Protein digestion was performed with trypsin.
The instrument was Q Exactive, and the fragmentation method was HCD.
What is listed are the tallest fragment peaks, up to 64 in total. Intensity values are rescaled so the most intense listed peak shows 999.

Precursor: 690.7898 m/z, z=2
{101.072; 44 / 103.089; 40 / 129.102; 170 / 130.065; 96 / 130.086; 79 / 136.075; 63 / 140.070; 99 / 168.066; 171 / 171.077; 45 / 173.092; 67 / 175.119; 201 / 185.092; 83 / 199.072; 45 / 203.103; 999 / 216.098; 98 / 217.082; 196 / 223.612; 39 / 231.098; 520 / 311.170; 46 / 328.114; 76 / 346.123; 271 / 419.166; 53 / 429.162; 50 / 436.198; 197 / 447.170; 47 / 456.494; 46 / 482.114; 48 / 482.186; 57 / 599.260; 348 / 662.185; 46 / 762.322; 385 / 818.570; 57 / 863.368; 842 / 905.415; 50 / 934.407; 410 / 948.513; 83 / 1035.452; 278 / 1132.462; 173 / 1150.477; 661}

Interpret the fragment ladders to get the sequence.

For the precursor at m/z 690.7898 in charge state 2+, the neutral mass is 1379.565 Da.

The y ions, taken from the C-terminus, build up from water plus a proton (19.018):
y1 175.119: +156.101 = R
y3 436.198: +261.079 = a mass that would fit C(+57.02) + T, or M(+15.99) + N
y4 599.260: +163.062 = Y
y5 762.322: +163.062 = Y
y6 863.368: +101.046 = T
y7 934.407: +71.039 = A
y8 1035.452: +101.045 = T
y9 1150.477: +115.025 = D
From the final y ion to the full peptide (MH+): 230.10 = a mass that would fit E + T, or M + V

Starting from a proton (1.007), the b series reads from the N-terminus:
b2 231.098: +230.091 = a mass that would fit E + T, or M + V
b3 346.123: +115.025 = D
b4 447.170: +101.047 = T

Partial sequence: [230.091 Da]DTATYY[261.079 Da]R.

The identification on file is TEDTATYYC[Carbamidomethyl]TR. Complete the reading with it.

TE weighs 230.090, for the gap of 230.091.
C[Carbamidomethyl]T weighs 261.078, for the gap of 261.079.
The peptide's calculated mass is 1379.566 Da.

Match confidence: very strong
Fragment ions:
* 175.119 = y1
* 436.198 = y3
* 599.260 = y4
* 762.322 = y5
* 863.368 = y6
* 934.407 = y7
* 1035.452 = y8
* 1150.477 = y9
* 231.098 = b2
* 346.123 = b3
* 447.170 = b4
* 419.166 = y3-NH3
* 1132.462 = y9-H2O
* 328.114 = b3-H2O
* 429.162 = b4-H2O
* 203.103 = a2
* 173.092 = internal TA
* 199.072 = internal DT-H2O
* 217.082 = internal DT
* 136.075 = immonium Y